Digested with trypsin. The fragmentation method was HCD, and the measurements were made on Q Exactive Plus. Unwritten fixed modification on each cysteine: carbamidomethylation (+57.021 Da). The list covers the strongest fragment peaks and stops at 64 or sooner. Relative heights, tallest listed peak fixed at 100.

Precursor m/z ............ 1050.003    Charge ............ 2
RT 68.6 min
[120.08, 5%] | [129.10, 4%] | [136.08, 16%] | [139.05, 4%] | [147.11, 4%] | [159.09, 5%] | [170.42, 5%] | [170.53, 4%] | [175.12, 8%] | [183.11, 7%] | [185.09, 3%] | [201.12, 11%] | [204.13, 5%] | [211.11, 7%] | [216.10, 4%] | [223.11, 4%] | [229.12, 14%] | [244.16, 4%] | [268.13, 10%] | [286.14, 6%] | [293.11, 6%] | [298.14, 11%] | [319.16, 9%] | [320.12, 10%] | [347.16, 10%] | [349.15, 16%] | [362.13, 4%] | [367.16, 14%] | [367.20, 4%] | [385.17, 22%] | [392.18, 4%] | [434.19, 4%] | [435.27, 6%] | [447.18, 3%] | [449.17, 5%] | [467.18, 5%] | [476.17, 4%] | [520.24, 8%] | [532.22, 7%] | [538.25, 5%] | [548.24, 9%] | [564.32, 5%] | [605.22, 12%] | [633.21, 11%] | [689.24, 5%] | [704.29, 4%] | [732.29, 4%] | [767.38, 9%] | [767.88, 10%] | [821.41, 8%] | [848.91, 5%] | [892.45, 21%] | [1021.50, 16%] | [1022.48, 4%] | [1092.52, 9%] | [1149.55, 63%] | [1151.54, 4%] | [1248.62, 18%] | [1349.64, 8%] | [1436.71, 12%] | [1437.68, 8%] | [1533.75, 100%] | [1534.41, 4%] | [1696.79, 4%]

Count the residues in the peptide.
Residues: 19.

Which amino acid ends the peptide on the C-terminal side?
That is arginine (R).

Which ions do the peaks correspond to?
175.12 y(1) +R, 435.27 y(3) +FL, 564.32 y(4) +E, 821.41 y(6) +QE, 892.45 y(7) +A, 1021.50 y(8) +E, 1092.52 y(9) +A, 1149.55 y(10) +G, 1248.62 y(11) +V, 1349.64 y(12) +T, 1436.71 y(13) +S, 1533.75 y(14) +P, 767.38 y(14)^2, 1696.79 y(15) +Y, 848.91 y(15)^2, 229.12 b(2) +EV, 538.25 y(9)-NH3^2, 211.11 b(2)-H2O, 298.14 b(3)-H2O, 385.17 b(4)-H2O, 548.24 b(5)-H2O, 201.12 a(2), 185.09 int(PS), 268.13 int(PST-H2O), 286.14 int(PST), 120.08 immonium F, 136.08 immonium Y, 767.88 y(14)^2 iso1

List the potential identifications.
EVSSYPSTVGAEAQEEFLR (very high, 99%)

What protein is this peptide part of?
DNA fragmentation factor subunit beta (DFFB, O76075), residues 170 to 188.

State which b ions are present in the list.
b2.

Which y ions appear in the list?
y1, y3, y4, y6, y7, y8, y9, y10, y11, y12, y13, y14 and y15.

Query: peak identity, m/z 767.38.
m/z: 767.38 | Ion: y(14)^2 | Description: the last 14 residues (PSTVGAEAQEEFLR), charge 2+